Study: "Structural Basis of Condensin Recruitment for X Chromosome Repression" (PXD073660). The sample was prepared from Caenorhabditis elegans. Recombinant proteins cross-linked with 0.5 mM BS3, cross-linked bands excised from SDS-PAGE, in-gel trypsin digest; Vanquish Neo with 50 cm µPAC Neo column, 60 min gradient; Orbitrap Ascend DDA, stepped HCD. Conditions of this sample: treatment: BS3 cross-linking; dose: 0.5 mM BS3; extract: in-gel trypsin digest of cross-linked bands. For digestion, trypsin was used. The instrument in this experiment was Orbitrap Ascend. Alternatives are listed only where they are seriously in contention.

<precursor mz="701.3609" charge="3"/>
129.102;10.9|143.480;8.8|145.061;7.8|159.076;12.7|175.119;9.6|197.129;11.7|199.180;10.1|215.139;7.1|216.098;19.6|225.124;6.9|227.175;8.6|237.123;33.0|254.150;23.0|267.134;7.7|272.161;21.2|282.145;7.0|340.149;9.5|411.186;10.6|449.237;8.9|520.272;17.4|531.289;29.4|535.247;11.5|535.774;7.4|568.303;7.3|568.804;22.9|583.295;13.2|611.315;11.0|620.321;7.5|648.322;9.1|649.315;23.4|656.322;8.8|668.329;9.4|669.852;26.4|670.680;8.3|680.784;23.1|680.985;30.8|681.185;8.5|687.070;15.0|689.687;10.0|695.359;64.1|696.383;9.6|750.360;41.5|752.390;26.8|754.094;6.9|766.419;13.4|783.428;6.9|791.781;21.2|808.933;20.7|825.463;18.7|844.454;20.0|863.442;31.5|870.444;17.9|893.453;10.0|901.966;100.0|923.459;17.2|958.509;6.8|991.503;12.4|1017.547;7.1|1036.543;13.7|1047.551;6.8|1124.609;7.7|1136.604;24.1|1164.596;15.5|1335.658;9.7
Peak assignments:
449.237	y_4
225.124	y_4²⁺
520.272	y_5 +A
649.315	y_6 +E
750.360	y_7 +T
863.442	y_8 +L
991.503	y_9 +Q
752.390	y_13²⁺
808.933	y_14²⁺ +L
844.454	y_15²⁺ +A
901.966	y_16²⁺ +D
958.509	y_17²⁺ +L
620.321	b_10²⁺
129.102	y_1-H2O
893.453	y_16-NH3²⁺
282.145	b_2-H2O
611.315	b_10-H2O²⁺
159.076	a_1
272.161	a_2
197.129	int(LT-H2O)
215.139	int(LT)
216.098	int(SQ)
Suggested sequence: [Carbamidomethyl]-ELDALNRELQLTEASSQK
Reliability: 0.45
Close rivals: E[Carbamidomethyl]LDALNRELQLTEASSQK [0.40]
Taxon: Caenorhabditis elegans